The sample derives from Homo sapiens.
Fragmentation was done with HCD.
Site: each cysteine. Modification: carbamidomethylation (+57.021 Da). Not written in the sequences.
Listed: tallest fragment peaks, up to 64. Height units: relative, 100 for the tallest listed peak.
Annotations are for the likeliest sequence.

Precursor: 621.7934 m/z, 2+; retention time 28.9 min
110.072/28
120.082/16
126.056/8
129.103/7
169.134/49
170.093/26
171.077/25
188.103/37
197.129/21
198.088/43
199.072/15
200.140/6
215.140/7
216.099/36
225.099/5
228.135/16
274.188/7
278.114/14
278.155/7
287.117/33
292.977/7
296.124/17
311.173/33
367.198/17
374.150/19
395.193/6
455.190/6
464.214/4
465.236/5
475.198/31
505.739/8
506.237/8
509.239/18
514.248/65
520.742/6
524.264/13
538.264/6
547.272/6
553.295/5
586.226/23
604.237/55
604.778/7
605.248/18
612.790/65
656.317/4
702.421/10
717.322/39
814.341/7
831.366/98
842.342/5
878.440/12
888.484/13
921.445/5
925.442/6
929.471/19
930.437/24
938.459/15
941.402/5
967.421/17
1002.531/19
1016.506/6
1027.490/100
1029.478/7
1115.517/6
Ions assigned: y2 287.117, y3 374.150, y4 475.198, y5 604.237, y6 717.322, y7 831.366, y8 930.437, y9 1027.490, y9^2+ 514.248, b2 216.099, b10^2+ 547.272, y5-18 586.226, y7-17 814.341, y9-17^2+ 505.739, b2-18 198.088, b2-17 199.072, b3-17 296.124, b4-17 395.193, b5-17 509.239, b9-18 938.459, b10-18^2+ 538.264, a2 188.103, precursor-18^2+ 612.790, internal-PV-28 169.134, internal-PV 197.129, internal-NI-28 200.140, internal-SH 225.099, internal-NI 228.135, internal-PVN 311.173, internal-ETSH 455.190, internal-PVNIE 553.295, H immonium 110.072, y9-17^2+ M+1 506.237
Match: QSPVNIETSHM
Estimated confidence: near certain
Alternatives: none
Modifications: none; Molecular formula: C51H83N15O19S; Error: +1.0 ppm; Share of listed intensity explained: 74%